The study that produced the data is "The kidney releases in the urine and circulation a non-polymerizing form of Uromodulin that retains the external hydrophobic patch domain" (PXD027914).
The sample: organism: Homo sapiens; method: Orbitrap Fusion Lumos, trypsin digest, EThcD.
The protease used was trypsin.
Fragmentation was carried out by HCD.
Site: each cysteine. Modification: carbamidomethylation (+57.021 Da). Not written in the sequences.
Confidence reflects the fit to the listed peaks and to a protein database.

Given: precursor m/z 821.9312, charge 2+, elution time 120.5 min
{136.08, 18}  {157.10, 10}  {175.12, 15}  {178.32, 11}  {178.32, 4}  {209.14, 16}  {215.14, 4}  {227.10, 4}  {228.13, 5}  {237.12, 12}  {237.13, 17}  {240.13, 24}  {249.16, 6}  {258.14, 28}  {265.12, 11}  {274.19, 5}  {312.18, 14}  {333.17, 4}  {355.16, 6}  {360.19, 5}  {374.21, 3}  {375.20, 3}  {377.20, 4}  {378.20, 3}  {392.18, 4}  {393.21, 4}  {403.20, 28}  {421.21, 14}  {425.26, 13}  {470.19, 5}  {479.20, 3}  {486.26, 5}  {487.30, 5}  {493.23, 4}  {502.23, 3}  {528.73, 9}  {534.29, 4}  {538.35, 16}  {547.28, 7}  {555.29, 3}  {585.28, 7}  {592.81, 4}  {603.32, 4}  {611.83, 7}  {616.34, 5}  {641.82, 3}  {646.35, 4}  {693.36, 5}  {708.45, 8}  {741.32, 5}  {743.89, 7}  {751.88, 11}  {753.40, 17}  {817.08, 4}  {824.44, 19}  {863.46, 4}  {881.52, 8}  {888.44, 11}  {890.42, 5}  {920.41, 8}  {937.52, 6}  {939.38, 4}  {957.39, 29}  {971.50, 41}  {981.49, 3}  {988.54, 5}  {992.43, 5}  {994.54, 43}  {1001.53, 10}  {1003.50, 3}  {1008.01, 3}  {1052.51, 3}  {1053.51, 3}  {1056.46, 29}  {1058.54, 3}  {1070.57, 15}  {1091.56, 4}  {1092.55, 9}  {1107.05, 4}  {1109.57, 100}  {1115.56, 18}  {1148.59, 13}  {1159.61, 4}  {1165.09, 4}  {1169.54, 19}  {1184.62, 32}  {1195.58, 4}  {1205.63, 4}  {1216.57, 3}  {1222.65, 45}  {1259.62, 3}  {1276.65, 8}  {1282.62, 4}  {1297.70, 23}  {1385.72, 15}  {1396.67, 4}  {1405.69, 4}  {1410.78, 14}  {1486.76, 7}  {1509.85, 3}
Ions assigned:
136.08,imm Y
157.10,b1
175.12,y1
237.12,int(TY-28)
240.13,b2-18
258.14,b2
265.12,int(TY)
312.18,y2
360.19,int(TYI-18)
378.20,int(TYI)
392.18,int(YID)
393.21,a3
403.20,b3-18
421.21,b3
425.26,y3
493.23,int(TYID)
534.29,b4
538.35,y4
555.29,y10^2+
603.32,y11-17^2+
611.83,y11^2+
693.36,y12^2+
708.45,y6
743.89,y13^2+
937.52,y8
992.43,b9
994.54,y9
1091.56,y10-18
1092.55,y10-17
1109.57,y10
1205.63,y11-17
1222.65,y11
1385.72,y12
1486.76,y13
Proposed peptides: {"[+43.0058]-ITYIDGDNGILLHR": "85%"}
Modifications: carbamylation on the N-terminus | Molecular formula: C72H115N21O23 | Monoisotopic mass: 1641.8475 Da | Precursor mass error: +0.2 ppm | Intensity explained: 47% | Bonds covered: 12 of 13 | Residues whose order the peaks leave open: D7-N8